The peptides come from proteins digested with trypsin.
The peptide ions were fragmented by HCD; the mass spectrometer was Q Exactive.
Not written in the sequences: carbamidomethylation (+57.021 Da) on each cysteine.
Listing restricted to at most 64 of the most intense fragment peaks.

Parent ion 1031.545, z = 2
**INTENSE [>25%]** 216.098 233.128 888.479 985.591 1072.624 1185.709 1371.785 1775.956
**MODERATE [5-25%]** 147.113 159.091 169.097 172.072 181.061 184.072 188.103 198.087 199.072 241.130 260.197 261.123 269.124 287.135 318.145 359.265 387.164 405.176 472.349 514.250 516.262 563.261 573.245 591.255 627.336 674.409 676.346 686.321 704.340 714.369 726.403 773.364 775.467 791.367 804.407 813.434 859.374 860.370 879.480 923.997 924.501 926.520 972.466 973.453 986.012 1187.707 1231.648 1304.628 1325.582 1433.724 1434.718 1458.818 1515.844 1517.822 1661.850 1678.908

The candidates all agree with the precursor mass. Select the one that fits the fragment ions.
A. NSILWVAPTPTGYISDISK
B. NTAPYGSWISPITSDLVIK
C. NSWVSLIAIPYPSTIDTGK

Select B (NTAPYGSWISPITSDLVIK). Matched b and y fragment ions: 1 for A, 17 for B and 1 for C.

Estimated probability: 99%
Annotated peaks: y1 147.11, y2 260.20, y3 359.27, y4 472.35, y6 674.41, y9 985.59, y10 1072.62, y11 1185.71, y12 1371.79, y13 1458.82, y14 1515.84, y15 1678.91, y16 1775.96, y16++ 888.48, y17++ 924.00, b2 216.10, b3 287.14, y16-H2O++ 879.48, b2-H2O 198.09, b2-NH3 199.07, b3-H2O 269.12, b8-H2O 859.37, b9-H2O 972.47, a2 188.10, int. AP 169.10, int. PY-CO 233.13, int. PY 261.12, int. PYG 318.15, int. PYGS 405.18, int. PITSD 514.25, int. PYGSW 591.26, int. PITSDL 627.34, int. PYGSWI 704.34, W immonium 159.09, y17++ 13C 924.50